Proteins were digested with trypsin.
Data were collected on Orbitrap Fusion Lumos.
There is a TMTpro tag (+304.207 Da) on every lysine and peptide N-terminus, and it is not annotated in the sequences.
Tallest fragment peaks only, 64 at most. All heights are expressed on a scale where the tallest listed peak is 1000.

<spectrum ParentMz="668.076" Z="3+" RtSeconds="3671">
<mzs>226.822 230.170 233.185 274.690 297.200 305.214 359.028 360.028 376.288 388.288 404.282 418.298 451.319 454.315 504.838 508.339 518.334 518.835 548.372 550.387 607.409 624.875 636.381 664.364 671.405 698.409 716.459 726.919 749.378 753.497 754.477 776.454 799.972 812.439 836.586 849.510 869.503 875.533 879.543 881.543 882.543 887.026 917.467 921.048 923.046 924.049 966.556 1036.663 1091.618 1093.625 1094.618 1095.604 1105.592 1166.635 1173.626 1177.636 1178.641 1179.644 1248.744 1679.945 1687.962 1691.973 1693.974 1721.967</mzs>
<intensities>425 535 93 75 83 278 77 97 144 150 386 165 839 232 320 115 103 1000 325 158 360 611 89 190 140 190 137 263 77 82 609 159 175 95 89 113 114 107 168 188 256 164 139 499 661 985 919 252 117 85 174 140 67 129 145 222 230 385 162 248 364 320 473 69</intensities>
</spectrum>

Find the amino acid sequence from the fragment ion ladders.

Precursor m/z 668.076 at 3+ works out to 2001.206 Da neutral mass.

y series (read from the C-terminus; start 19.018, water plus a proton):
y1 451.319: +432.301 = K(+304.21)
y2 550.387: +99.068 = V
y3 607.409: +57.022 = G
y4 754.477: +147.068 = F
y5 869.503: +115.026 = D
y6 966.556: +97.053 = P
y7 1095.604: +129.048 = E
y8 1166.635: +71.031 = A
Subtract the last y ion from the whole peptide (MH+): 835.58 = a gap that could be K(+304.21) + V, after taking off the terminal +304.21

b-ion ladder, read starting at the N-terminus, from a single proton (1.007):
b1 404.282: +403.275 = V with the terminal +304.21
b2 836.586: +432.304 = K(+304.21)
b4 1036.663: +200.077 = a gap that could be A + E, or C + P
b6 1248.744: +212.081 = a gap that could be D + P

The peptide comes out as VKAEPDFGVK, calculated mass 2001.208 Da.

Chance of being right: 0.99
Peak annotations: 305.214 -> cleaved tag | 376.288 -> a1 | 404.282 -> b1 | 451.319 -> y1 | 454.315 -> b3++ | 518.835 -> b4++ | 550.387 -> y2 | 607.409 -> y3 | 624.875 -> b6++ | 698.409 -> b7++ | 726.919 -> b8++ | 754.477 -> y4 | 776.454 -> b9++ | 799.972 -> y9++ | 836.586 -> b2 | 869.503 -> y5 | 966.556 -> y6 | 1036.663 -> b4 | 1095.604 -> y7 | 1166.635 -> y8 | 1248.744 -> b6